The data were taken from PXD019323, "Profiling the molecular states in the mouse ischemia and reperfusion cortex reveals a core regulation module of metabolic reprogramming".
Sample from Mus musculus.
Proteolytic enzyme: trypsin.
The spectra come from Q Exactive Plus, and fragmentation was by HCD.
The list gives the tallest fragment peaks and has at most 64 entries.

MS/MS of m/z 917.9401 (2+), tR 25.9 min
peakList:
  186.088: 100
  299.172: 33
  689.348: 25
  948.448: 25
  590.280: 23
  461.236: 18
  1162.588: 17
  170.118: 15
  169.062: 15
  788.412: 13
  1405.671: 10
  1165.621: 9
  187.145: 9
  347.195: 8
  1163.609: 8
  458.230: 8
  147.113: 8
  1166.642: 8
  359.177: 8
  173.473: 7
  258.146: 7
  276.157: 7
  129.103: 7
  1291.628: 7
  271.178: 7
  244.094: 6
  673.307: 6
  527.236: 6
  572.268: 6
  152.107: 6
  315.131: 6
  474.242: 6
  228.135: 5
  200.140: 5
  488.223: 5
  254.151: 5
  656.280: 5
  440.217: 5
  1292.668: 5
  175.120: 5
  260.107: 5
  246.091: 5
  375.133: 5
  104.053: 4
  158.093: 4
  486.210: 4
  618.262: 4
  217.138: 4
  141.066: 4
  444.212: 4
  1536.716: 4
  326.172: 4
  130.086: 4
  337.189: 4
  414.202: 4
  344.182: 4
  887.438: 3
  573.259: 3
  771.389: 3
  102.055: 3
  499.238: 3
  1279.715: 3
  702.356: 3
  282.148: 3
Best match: ANIMNEK[hydroxyisobutyryl]C[Carbamidomethyl]VVENAEK
How sure: 90%
Modifications: hydroxyisobutyrylation on K7 and carbamidomethylation on C8; Molecular formula: C75H127N21O28S2; Calculated mass: 1833.8601 Da; Residues the ladder does not order: A1-N2
Explained peaks: 147.113 -> y1 | 276.157 -> y2 | 347.195 -> y3 | 461.236 -> y4 | 590.280 -> y5 | 689.348 -> y6 | 788.412 -> y7 | 948.448 -> y8 | 1162.588 -> y9 | 1291.628 -> y10 | 1405.671 -> y11 | 1536.716 -> y12 | 186.088 -> b2 | 299.172 -> b3 | 673.307 -> b6 | 887.438 -> b7 | 444.212 -> b7^2+ | 129.103 -> y1-H2O | 130.086 -> y1-NH3 | 258.146 -> y2-H2O | 572.268 -> y5-H2O | 573.259 -> y5-NH3 | 771.389 -> y7-NH3 | 169.062 -> b2-NH3 | 282.148 -> b3-NH3 | 527.236 -> b5-NH3 | 656.280 -> b6-NH3 | 158.093 -> a2 | 271.178 -> a3 | 200.140 -> int NI-CO | 228.135 -> int NI | 244.094 -> int NE | 246.091 -> int MN | 260.107 -> int C[Carbamidomethyl]V | 315.131 -> int ENA | 326.172 -> int EK[hydroxyisobutyryl]-H2O | 344.182 -> int EK[hydroxyisobutyryl] | 359.177 -> int NIM | 375.133 -> int MNE | 414.202 -> int VENA | 474.242 -> int K[hydroxyisobutyryl]C[Carbamidomethyl]V | 488.223 -> int IMNE | 102.055 -> imm. E | 104.053 -> imm. M